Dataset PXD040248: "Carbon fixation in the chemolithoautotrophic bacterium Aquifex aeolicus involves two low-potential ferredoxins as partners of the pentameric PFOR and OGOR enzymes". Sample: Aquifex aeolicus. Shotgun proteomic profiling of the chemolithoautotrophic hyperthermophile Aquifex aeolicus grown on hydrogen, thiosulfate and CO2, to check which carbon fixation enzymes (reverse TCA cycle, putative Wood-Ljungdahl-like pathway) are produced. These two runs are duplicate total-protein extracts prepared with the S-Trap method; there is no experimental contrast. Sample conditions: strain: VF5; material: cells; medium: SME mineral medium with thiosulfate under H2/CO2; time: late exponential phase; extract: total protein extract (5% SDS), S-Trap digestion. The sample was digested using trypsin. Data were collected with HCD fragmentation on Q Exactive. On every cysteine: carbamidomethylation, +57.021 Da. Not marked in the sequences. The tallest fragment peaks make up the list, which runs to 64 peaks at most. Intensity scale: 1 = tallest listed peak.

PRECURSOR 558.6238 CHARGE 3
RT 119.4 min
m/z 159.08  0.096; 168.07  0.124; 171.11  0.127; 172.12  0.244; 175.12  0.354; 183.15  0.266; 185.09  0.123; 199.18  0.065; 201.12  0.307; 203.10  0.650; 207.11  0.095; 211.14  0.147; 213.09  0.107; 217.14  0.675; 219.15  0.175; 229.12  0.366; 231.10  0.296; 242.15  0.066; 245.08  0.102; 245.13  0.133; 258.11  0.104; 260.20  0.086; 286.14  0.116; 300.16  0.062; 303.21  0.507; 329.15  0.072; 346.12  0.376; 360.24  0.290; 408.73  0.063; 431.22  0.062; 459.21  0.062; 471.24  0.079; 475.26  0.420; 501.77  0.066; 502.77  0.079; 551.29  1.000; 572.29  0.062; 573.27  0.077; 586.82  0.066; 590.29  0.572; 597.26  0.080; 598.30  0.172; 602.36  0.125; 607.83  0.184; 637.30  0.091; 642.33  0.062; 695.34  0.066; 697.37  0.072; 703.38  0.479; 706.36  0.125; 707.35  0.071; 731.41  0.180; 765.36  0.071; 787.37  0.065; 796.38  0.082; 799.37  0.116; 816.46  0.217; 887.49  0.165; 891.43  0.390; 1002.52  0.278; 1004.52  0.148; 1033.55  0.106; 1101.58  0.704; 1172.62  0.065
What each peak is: 175.12 = y1 +R; 303.21 = y2 +K; 360.24 = y3 +G; 475.26 = y4 +N[Deamidated]; 590.29 = y5 +D; 703.38 = y6 +I; 816.46 = y7 +L; 408.73 = y7^2+; 887.49 = y8 +A; 1002.52 = y9 +D; 501.77 = y9^2+; 1101.58 = y10 +V; 551.29 = y10^2+; 1172.62 = y11 +A; 586.82 = y11^2+; 245.13 = b2 +ML; 573.27 = b5 +QEA; 787.37 = b7 +VD; 572.29 = y5-18; 642.33 = y12-18^2+; 706.36 = y13-18^2+; 217.14 = a2; 171.11 = AV internal; 201.12 = ID-28 internal; 229.12 = ID internal; 242.15 = LQ internal; 258.11 = QE internal; 286.14 = AVD internal; 300.16 = EAV internal; 329.15 = QEA internal
Sequences that fit: {"MLQEAVDALIDN[Deamidated]GKR": "firm, 99%"}
Modified residues: deamidation on N12 | Molecular formula: C70H120N20O25S | Precursor mass error: +2.5 ppm | Bonds covered: 12 of 14 | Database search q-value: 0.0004 | Protein match: DNA-directed RNA polymerase subunit beta' (rpoC, O67763) | Species: Aquifex aeolicus | Measured neutral mass: 1672.850 Da